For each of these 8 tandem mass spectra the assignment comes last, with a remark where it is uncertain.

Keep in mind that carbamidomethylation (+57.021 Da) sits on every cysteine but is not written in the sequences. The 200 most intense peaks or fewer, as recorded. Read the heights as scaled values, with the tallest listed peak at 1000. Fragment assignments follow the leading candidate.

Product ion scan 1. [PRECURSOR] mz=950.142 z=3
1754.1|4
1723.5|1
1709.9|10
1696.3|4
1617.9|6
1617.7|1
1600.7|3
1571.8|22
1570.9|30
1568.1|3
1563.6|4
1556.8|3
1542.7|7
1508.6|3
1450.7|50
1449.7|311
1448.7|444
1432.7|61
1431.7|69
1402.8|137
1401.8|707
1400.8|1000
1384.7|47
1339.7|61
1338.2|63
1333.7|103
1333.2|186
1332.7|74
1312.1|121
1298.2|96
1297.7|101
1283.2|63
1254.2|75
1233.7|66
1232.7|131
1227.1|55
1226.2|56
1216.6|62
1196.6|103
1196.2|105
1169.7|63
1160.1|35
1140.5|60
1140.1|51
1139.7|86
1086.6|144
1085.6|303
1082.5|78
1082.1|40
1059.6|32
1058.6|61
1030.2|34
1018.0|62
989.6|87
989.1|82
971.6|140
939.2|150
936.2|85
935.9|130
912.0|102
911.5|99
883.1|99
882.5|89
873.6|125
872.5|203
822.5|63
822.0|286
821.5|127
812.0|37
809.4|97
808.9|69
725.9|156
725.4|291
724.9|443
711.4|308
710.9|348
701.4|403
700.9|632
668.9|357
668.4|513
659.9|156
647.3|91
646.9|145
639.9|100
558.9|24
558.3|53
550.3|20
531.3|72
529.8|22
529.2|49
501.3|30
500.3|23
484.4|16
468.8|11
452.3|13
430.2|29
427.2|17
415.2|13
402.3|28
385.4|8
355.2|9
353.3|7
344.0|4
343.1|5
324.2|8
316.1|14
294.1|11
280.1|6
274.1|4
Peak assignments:
402.3	y3
529.8	b9 2+
531.3	y4
558.3	b10 2+
639.9	b11 2+
668.4	b12 2+
700.9	y12 2+
724.9	b13 2+
808.9	b15 2+
872.5	y7
873.6	y7 13C
882.5	b16 2+
971.6	y8
989.1	b18 2+
1058.6	b9
1059.6	b9 13C
1085.6	y9
1086.6	y9 13C
1226.2	y22 2+
1232.7	y10
1233.7	y10 13C
1400.8	y12
1401.8	y12 13C
1431.7	b13-NH3
1432.7	b13-NH3 13C
1448.7	b13
1449.7	b13 13C
1570.9	y14
1571.8	y14 13C
Interpretation: (carb)-QLLDHAAEHGYGIPAFNVNNLEQVR - 65%

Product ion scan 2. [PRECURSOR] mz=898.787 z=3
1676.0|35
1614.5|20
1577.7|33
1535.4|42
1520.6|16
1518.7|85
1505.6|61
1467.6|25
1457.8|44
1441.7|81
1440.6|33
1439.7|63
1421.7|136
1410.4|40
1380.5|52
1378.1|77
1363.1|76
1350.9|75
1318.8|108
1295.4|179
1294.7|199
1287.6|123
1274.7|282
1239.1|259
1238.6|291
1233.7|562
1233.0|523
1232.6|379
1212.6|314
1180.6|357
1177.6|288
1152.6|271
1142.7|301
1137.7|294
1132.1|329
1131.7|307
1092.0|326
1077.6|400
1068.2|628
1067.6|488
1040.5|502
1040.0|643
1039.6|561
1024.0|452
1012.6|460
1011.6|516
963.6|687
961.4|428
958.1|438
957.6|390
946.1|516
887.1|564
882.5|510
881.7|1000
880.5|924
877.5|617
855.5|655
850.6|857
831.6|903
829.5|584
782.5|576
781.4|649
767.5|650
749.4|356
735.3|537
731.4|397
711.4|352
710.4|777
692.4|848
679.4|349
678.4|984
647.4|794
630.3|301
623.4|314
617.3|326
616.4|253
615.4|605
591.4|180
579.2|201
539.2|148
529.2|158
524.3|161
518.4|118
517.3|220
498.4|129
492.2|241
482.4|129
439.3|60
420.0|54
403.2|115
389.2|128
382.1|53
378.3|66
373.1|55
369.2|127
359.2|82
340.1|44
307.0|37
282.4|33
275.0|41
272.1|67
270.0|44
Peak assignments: none made
Interpretation: none found

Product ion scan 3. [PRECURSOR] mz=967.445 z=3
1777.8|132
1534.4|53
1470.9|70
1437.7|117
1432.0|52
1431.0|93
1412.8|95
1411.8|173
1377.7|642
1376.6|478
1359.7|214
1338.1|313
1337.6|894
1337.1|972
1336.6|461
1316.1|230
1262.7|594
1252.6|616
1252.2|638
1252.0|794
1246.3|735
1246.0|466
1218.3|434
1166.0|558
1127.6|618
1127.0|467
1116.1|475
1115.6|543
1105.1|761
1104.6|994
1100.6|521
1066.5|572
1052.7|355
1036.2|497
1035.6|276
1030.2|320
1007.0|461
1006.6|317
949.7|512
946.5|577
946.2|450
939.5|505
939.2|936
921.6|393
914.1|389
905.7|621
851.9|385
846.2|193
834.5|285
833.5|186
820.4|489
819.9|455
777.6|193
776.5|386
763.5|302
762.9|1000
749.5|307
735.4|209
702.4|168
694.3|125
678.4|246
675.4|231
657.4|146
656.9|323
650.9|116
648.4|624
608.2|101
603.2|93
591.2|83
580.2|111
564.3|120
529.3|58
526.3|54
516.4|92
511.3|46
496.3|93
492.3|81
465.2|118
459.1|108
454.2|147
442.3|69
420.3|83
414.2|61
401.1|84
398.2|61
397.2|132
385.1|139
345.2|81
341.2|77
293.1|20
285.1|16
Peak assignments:
516.4	y4-H2O
591.2	y5
603.2	b5
648.4	y6
656.9	y11 2+
702.4	b6
762.9	y13 2+
776.5	y7
777.6	y7 13C
819.9	y14 2+
834.5	b15-H2O 2+
1006.6	b17 2+
1035.6	y9-NH3
1052.7	y9
1115.6	b10
1127.0	b19 2+
1262.7	b11
1376.6	b12
Interpretation: N(deam)VMEQVADNLFNPDPYYIQGGDMIR - 55%; NVMEQ(deam)VADNLFNPDPYYIQGGDMIR - 40%
Positional isomers that this scan does not fully resolve.

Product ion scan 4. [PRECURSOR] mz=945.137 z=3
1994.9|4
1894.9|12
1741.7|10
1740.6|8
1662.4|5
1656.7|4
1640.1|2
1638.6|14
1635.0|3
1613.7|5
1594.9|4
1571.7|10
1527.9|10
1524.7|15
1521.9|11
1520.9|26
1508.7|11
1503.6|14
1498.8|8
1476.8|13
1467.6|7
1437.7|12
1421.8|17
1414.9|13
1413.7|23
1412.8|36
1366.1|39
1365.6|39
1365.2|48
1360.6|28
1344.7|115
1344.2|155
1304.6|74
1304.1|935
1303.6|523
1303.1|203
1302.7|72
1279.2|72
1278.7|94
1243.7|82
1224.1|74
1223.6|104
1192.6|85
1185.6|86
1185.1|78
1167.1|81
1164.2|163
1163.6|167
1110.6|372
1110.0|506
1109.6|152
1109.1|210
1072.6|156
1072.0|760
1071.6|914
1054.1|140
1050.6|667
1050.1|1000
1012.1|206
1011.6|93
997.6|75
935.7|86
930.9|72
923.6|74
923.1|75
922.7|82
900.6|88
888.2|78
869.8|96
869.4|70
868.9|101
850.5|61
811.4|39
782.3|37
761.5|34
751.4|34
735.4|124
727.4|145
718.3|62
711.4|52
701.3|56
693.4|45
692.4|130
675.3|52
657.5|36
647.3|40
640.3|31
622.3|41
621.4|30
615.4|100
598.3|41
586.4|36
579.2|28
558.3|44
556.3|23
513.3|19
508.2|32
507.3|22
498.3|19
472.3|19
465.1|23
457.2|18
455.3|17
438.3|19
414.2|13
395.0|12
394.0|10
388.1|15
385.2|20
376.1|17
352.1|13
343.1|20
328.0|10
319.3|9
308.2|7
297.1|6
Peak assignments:
622.3	y5-H2O
640.3	y5
657.5	y11 2+
711.4	b12 2+
727.4	y6
850.5	b7-H2O
997.6	b17 2+
1050.6	y9-H2O
1054.1	b18 2+
1278.7	b22 2+
1344.2	b23 2+
1412.8	y12
1413.7	y12 13C
1520.9	b13
1521.9	b13 13C
1894.9	b16
Interpretation: (carb)-EPNAREQVVQNLVNMEVLSQYAMK - 35%

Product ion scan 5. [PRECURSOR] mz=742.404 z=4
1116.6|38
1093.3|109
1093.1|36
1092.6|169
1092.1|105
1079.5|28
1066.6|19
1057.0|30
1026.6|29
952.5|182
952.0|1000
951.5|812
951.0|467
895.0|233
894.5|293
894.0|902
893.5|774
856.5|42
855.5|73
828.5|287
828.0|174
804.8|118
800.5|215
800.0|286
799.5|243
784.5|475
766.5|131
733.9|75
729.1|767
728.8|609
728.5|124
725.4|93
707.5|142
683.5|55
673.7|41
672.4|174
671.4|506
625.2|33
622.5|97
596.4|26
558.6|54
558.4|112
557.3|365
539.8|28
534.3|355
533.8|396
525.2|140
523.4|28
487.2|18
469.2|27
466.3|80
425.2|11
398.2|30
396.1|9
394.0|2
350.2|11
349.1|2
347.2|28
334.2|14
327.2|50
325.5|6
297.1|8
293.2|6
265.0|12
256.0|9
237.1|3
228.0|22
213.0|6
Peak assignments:
533.8	y10 2+ or b14 3+
539.8	b9 2+
557.3	y5
558.4	y5 13C
622.5	b5
671.4	y6
672.4	y6 13C
707.5	b12 2+
728.8	b20 3+
766.5	y7-H2O or b21 3+
784.5	y7
799.5	b14 2+
828.5	b15 2+
855.5	y8
856.5	y8 13C
893.5	b16 2+
951.0	b17 2+
1092.1	b20 2+
Interpretation: (carb)-RPIVIPMDIVVHAIGMDPNALNPEIAK - 30%

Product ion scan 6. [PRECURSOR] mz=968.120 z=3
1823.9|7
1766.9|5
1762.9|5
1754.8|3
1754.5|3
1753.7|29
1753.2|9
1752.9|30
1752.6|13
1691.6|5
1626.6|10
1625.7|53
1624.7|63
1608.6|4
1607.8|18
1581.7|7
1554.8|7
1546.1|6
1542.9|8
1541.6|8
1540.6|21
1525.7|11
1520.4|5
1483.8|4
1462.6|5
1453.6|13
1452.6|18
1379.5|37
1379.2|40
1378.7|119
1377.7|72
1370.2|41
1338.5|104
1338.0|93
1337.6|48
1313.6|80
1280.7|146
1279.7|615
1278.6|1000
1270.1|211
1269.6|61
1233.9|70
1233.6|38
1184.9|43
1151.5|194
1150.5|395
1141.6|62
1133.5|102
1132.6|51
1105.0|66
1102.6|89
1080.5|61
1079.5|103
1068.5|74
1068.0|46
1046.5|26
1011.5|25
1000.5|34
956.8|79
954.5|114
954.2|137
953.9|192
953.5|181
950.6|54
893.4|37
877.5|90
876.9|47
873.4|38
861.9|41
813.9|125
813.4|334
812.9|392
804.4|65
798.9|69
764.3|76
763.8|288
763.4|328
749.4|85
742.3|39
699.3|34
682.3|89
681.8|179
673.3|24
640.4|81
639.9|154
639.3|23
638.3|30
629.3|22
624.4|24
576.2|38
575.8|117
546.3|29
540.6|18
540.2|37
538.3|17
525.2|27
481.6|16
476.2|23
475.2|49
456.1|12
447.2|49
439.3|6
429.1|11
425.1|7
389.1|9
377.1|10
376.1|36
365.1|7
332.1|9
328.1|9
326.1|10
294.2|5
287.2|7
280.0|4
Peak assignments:
447.2	b6 2+
475.2	b3-NH3
525.2	y4
540.2	b7 2+
575.8	b8 2+
624.4	b9 2+
629.3	b4
638.3	y5
639.9	y11 2+
681.8	b10 2+
763.4	b11 2+
812.9	b12 2+
876.9	y15 2+
893.4	b6
953.5	y8
1068.5	y9
1079.5	b7
1080.5	b7 13C
1132.6	b8-H2O
1150.5	b8
1151.5	b8 13C
1278.6	y11
1279.7	y11 13C
1377.7	y12
1378.7	b22 2+
1624.7	b12
1625.7	b12 13C
1752.9	y15
1823.9	y16
Interpretation: (carb)-EYRHTYWAPDYVPLDSDILACFK - 75%

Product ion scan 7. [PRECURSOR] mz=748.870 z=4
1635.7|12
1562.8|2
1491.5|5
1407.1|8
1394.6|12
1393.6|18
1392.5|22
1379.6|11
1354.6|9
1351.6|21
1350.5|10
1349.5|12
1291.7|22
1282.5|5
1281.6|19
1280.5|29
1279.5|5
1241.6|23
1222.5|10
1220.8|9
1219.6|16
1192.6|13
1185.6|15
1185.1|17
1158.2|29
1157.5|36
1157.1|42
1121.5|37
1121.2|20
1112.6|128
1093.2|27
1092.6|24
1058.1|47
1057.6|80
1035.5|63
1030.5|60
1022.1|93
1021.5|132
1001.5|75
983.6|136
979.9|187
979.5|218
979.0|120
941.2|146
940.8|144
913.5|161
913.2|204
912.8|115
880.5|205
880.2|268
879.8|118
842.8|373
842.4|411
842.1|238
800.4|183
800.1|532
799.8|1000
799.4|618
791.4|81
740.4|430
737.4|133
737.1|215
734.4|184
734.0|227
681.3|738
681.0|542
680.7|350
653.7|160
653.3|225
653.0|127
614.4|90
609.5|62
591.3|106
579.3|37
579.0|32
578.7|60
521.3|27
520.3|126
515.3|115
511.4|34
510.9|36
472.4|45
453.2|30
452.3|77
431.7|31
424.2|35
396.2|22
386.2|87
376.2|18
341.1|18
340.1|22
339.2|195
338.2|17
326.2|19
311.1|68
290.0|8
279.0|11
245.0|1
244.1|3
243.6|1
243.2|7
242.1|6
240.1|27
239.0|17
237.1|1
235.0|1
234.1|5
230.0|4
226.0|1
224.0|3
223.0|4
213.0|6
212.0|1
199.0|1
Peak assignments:
452.3	y4
453.2	y4 13C
591.3	b5-H2O
681.3	y6
842.1	y15-H2O 2+
1035.5	y18 2+
1092.6	y19 2+
1157.1	y20 2+
1291.7	b11
Interpretation: YTCSPAELHMTAHHVADLIYKTFTGK via the M+1 peak - 50%

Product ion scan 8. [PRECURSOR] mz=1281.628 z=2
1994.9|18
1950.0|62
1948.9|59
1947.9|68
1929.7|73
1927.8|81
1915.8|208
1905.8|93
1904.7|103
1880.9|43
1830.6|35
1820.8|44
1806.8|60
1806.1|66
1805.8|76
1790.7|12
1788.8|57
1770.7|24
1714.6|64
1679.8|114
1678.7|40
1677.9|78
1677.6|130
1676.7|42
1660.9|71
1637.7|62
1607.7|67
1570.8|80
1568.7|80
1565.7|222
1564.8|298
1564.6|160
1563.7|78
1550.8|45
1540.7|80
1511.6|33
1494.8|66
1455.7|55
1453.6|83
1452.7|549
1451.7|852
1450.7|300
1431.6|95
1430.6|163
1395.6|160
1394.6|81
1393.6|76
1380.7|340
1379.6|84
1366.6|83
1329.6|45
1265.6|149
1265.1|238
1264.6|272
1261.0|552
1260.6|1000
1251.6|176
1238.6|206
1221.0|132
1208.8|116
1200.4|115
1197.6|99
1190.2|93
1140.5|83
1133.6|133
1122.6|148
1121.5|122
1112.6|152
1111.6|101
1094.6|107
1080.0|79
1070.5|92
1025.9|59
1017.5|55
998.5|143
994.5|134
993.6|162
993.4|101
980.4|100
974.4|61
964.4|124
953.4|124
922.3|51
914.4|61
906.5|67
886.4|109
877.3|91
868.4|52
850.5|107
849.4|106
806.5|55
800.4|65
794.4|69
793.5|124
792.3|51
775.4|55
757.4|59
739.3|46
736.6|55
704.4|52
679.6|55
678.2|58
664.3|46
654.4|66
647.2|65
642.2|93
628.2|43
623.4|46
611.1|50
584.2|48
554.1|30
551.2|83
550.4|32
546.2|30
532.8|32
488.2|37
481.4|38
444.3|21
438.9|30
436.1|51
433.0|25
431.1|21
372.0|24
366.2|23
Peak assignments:
436.1	y4
551.2	y5
647.2	y6-NH3
664.3	y6
739.3	b7-H2O
757.4	b7
775.4	y7-H2O
793.5	y7
794.4	y7 13C
868.4	b8-NH3
906.5	y8
980.4	b9-H2O
993.6	y9
998.5	b9
1094.6	b10-NH3
1111.6	b10
1121.5	y10
1394.6	y12
1451.7	y13
1452.7	y13 13C
1564.8	y14
1565.7	y14 13C
1660.9	y15-NH3
1677.9	y15
1678.7	y15 13C
1788.8	y16-NH3
1805.8	y16
1880.9	b17-H2O
1904.7	y17
1905.8	y17 13C
1994.9	b18-NH3
Interpretation: LAEDNDVQIIGCLQSLELN(deam)GMTK - 95%
Protein match: Peroxiredoxin (BAE27_10175, A0A1E7YLH9)
Taxon: Acidithiobacillus caldus
Residues whose order the peaks leave open: L1-D6, C12-L13, G20-K23

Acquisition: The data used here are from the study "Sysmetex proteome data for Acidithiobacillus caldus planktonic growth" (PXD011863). The biological material was derived from Acidithiobacillus caldus. Digestion protease: trypsin. Spectra were acquired on LTQ Orbitrap Elite. Fragment m/z values are accurate only to about 0.5.